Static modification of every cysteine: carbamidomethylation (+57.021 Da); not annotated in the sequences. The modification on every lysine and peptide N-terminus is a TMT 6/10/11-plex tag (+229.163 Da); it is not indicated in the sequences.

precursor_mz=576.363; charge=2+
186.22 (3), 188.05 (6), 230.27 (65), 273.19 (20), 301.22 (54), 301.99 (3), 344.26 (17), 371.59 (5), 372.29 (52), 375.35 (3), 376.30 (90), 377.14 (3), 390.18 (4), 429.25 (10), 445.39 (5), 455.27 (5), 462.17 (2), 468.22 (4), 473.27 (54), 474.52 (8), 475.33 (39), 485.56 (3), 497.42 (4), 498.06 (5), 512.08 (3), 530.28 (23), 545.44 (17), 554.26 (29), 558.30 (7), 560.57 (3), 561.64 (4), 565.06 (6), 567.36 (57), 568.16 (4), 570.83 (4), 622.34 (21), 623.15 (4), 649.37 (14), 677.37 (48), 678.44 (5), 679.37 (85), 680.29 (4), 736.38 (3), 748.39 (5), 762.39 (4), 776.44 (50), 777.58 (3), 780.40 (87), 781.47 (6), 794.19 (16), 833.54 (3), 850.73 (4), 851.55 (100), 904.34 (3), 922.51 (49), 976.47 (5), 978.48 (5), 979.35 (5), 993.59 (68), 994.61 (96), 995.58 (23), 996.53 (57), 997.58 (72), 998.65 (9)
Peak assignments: 376.30: y1 +K, 475.33: y2 +V, 622.34: y3 +F, 679.37: y4 +G, 780.40: y5 +T, 851.55: y6 +A, 301.22: b1 +A, 372.29: b2 +A, 473.27: b3 +T, 530.28: b4 +G, 677.37: b5 +F, 776.44: b6 +V, 762.39: y5-H2O, 833.54: y6-H2O, 455.27: b3-H2O, 273.19: a1, 344.26: a2, 445.39: a3, 649.37: a5, 748.39: a6, 567.36: parent-H2O²⁺, 377.14: y1 13C, 623.15: y3 13C, 678.44: b5 13C, 680.29: y4 13C, 777.58: b6 13C, 781.47: y5 13C
First choice: AATGFVK
Conf.: firm, 99%
Calculated monoisotopic mass: 1150.7116 Da | Matched intensity: 58% | Cleavages seen: 6 of 6 | Precursor neutral mass: 1150.711 Da | Peptide ends: one end was not made by the enzyme

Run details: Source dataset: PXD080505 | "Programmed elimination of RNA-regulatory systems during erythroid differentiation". The study covers Homo sapiens and Mus musculus. The sample: material: sorted blood reticulocytes; method: TMT multiplexed, SPS-MS3 with FAIMS; fraction: BPRP fraction 01. For digestion, trypsin was used. Fragmentation = CID. Fragment masses are of low resolution, good to about 0.5 m/z.